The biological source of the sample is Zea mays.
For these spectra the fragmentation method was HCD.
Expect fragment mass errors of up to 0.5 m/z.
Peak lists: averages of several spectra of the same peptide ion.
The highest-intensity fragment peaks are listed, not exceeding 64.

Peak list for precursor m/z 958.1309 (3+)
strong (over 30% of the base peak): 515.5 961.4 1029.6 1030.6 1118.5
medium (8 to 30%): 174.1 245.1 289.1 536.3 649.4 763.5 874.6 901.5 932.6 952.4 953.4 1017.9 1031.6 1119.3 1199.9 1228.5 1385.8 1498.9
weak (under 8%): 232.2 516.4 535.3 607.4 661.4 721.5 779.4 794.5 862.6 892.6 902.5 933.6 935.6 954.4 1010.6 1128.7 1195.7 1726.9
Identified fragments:
661.4 y5
932.6 y8 +AVT
1029.6 y9 +P
515.5 y9++
1128.7 y10 +V
1385.8 y13 +LGS
1498.9 y14 +L
961.4 y18++
1017.9 y19++ +L
1118.5 y21++ +SN
1199.9 y22++ +Y
174.1 b1 +(ac)-M
289.1 b2 +D
952.4 b8
1726.9 b16-H2O
1228.5 y23++ or b23++
933.6 y8 isotope
953.4 b8 isotope
1030.6 y9 isotope
ID: (ac)-MDEGYSNLPTSHLLGSVPAVTQDDRK (99%)
Mods: acetylation on the N-terminus
Explained intensity: 69%
Residues whose order the peaks leave open: E3-G4, S6-N7, P9-H12, L14-S16, A19-T21, Q22-K26